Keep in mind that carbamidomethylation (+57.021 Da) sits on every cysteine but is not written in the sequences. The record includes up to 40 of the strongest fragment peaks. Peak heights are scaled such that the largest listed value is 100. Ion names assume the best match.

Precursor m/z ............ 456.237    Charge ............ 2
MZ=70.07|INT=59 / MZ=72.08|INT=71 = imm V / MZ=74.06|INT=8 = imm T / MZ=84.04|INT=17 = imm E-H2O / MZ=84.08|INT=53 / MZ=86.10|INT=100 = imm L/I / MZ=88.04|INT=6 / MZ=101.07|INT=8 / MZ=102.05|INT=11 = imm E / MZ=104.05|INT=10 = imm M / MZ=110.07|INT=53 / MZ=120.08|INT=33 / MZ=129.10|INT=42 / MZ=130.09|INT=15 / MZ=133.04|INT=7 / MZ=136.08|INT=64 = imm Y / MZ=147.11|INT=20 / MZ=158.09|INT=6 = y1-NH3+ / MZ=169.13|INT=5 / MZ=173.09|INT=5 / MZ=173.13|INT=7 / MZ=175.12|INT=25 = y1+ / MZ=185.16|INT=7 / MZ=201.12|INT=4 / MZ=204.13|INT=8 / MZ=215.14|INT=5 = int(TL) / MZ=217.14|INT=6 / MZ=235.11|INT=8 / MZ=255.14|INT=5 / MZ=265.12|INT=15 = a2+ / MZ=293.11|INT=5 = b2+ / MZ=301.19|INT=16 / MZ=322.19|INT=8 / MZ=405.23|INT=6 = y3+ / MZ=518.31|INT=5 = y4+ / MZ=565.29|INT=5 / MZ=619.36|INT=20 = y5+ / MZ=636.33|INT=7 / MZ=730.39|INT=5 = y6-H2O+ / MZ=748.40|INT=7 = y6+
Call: YETLVMR
Chance of being right: 99%
Mods: none; Bond coverage: 5 of 6; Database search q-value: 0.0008; Observed mass: 910.459 Da

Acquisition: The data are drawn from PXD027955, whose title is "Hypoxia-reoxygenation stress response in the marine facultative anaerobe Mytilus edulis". The sample was prepared from Mytilus edulis. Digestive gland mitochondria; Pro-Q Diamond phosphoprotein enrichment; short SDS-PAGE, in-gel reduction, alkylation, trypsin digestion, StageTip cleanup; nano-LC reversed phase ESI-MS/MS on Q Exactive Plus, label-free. Digestion: trypsin.